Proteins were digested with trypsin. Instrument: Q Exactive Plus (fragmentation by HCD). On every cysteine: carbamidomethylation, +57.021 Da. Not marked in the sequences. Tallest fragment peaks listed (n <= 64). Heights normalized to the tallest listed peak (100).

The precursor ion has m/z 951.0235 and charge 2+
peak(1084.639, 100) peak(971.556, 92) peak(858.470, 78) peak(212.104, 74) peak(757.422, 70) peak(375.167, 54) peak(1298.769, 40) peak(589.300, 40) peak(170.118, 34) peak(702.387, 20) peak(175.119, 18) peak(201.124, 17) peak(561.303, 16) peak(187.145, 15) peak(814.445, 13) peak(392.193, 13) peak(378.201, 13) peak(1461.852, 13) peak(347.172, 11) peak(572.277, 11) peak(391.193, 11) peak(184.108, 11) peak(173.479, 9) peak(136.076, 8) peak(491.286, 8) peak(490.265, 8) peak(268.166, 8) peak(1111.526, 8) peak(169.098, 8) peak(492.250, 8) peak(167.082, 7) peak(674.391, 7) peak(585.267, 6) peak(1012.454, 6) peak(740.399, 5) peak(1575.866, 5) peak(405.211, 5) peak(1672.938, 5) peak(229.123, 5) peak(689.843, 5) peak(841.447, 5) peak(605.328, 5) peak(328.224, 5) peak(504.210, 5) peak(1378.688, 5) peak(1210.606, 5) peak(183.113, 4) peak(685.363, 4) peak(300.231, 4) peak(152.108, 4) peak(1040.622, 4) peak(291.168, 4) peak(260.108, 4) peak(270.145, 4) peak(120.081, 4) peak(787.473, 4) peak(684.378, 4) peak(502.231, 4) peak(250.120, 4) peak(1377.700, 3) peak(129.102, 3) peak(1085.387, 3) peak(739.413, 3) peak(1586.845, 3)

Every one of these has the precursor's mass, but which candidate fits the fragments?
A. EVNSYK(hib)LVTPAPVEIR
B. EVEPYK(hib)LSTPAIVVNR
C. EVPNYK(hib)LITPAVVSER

Answer: C, EVPNYK(hib)LITPAVVSER. Compare the matched b and y ions: 3 for A, 3 for B and 10 for C.

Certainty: good, 90%
Explained peaks:
175.119 y1
391.193 y3
490.265 y4
757.422 y7
858.470 y8
971.556 y9
1084.639 y10
1298.769 y11
1575.866 y13
1672.938 y14
739.413 y7-H2O
740.399 y7-NH3
841.447 y8-NH3
585.267 b5-H2O
201.124 a2
169.098 internal-PA
184.108 internal-PN-CO
212.104 internal-PN
268.166 internal-PAV
270.145 internal-TPA
300.231 internal-K(hib)L-CO
328.224 internal-K(hib)L
375.167 internal-PNY
378.201 internal-YK(hib)
491.286 internal-YK(hib)L
492.250 internal-NYK(hib)
589.300 internal-PNYK(hib)
605.328 internal-NYK(hib)L
702.387 internal-PNYK(hib)L
136.076 imm. Y